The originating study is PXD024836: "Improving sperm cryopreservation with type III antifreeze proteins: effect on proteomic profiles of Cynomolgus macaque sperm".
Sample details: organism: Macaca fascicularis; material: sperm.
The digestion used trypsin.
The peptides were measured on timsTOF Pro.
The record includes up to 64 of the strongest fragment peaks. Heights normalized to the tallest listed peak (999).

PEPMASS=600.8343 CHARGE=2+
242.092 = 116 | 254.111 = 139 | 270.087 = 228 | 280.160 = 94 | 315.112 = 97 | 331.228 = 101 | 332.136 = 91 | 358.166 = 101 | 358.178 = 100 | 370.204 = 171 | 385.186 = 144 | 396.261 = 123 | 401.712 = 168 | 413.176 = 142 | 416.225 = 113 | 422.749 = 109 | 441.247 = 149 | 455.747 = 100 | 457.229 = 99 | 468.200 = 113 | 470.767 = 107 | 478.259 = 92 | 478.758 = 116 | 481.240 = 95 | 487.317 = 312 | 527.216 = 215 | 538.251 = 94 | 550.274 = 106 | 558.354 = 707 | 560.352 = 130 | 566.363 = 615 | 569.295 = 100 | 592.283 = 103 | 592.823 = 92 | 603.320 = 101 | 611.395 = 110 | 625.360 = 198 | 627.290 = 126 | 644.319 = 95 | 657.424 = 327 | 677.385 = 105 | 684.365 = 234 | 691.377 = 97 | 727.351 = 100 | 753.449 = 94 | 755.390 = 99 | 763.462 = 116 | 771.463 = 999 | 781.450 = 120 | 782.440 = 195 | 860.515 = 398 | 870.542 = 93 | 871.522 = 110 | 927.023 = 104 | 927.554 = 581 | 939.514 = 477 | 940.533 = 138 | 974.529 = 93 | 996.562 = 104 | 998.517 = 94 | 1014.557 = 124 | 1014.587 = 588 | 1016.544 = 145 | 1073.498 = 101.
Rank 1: WSGVNVAGVALK
Confidence: near certain, 99%
Close rivals: none
PTMs: none
Theoretical neutral mass: 1199.6663 Da
Precursor mass error: -10.2 ppm
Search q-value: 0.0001
Order not fixed by the main ion series: G8-V9, A10-K12
Matched peaks: 331.228 [y3+] | 487.317 [y5+] | 558.354 [y6+] | 657.424 [y7+] | 771.463 [y8+] | 870.542 [y9+] | 927.554 [y10+] | 1014.587 [y11+] | 996.562 [y11-H2O+] | 527.216 [b5-NH3+] | 358.166 [int. SGVN] | 370.204 [int. GVNV]